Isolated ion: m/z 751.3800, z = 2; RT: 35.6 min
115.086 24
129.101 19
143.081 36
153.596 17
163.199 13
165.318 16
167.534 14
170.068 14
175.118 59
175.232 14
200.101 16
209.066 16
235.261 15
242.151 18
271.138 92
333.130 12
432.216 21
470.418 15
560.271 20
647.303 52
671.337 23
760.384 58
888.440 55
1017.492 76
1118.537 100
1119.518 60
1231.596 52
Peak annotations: 175.12 (y_1); 432.22 (y_3); 560.27 (y_4); 647.30 (y_5); 760.38 (y_6); 888.44 (y_7); 1017.49 (y_8); 1118.54 (y_9); 1231.60 (y_10); 143.08 (b_2); 271.14 (b_3); 671.34 (y_11-H2O++); 115.09 (a_2); 200.10 (internal AQ)
Top candidate: AAQLTEQLSQQER
Conf.: 0.99
Molecular formula: C61H104N20O24
Precursor error: -5.2 ppm
Explained intensity: 74%
Bond coverage: 10 of 12
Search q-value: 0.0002
Taxon: Nitrospira moscoviensis
Residues the ladder does not order: Q11-E12

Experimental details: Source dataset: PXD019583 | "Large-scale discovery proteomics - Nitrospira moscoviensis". The biological material was derived from Nitrospira moscoviensis. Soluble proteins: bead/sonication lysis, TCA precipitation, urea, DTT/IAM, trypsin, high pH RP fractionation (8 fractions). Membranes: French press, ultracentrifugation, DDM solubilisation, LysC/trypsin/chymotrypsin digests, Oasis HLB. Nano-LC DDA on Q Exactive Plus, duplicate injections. Conditions of this sample: run type: fraction series; strain: M-1; genome: NZ_CP011801.1; material: cells; medium: NOB mineral salts medium with nitrite; setting: membrane bioreactor, steady state; extract: soluble protein fraction, high pH reversed-phase fractionated; fraction: high pH fraction 2. Protease used: trypsin.